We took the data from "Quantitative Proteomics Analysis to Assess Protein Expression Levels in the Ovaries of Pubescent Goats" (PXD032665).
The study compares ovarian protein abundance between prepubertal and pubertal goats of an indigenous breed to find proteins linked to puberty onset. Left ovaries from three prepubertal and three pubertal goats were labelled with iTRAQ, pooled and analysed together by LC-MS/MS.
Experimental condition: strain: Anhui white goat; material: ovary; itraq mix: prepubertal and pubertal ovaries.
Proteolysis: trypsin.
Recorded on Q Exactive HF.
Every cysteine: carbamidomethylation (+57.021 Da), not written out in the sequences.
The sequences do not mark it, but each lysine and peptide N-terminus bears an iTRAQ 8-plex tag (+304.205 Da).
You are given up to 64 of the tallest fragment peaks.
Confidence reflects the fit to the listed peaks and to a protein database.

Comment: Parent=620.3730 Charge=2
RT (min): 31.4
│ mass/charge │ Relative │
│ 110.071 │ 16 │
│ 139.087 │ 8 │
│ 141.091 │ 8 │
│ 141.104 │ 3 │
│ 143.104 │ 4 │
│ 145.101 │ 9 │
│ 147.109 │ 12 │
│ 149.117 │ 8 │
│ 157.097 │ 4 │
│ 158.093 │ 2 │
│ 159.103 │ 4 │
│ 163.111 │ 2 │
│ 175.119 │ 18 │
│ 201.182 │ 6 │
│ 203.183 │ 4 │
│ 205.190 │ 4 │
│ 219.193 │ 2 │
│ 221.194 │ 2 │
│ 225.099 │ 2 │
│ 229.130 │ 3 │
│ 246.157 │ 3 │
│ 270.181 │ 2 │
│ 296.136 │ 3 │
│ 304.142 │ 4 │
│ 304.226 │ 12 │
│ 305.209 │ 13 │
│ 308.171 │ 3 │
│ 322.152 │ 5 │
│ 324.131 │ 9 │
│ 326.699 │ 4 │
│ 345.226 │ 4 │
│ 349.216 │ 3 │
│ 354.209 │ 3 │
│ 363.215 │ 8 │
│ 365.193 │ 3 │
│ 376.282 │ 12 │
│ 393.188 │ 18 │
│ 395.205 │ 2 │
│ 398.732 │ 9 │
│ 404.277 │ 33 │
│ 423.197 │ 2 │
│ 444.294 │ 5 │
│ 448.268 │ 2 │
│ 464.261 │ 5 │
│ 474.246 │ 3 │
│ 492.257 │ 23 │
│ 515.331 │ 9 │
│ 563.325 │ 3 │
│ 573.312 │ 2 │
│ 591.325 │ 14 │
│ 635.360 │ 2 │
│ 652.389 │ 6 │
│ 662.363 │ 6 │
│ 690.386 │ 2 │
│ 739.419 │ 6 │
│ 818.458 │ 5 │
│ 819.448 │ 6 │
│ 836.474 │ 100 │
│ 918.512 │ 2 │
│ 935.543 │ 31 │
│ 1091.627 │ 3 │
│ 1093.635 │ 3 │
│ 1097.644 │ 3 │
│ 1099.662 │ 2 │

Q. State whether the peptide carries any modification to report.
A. None to report.

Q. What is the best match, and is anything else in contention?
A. VPSHAVVAR (very strong, 99%)

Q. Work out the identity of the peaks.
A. y1 at 175.119, y2 at 246.157, y3 at 345.226, y4 at 444.294, y5 at 515.331, y6 at 652.389, y6^2 at 326.699, y7 at 739.419, y8 at 836.474, b1 at 404.277, b4^2 at 363.215, b5^2 at 398.732, b6^2 at 448.268, y1-NH3 at 158.093, y2-NH3 at 229.130, y6-NH3 at 635.360, y8-H2O at 818.458, y8-NH3 at 819.448, b4-H2O^2 at 354.209, a1 at 376.282, SH internal at 225.099, AVV internal at 270.181, SHA internal at 296.136, PSH-H2O internal at 304.142, HAV internal at 308.171, PSH internal at 322.152, PSHA internal at 393.188, SHAV internal at 395.205, PSHAV internal at 492.257, PSHAVV internal at 591.325, Imm-H at 110.071

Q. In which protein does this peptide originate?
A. Lactotransferrin (LTF, Q29477), residues 269 to 277; number of other genes with the same peptide: 13.

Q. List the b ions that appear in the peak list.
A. b1, b4, b5 and b6.

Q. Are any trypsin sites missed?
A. Zero missed sites.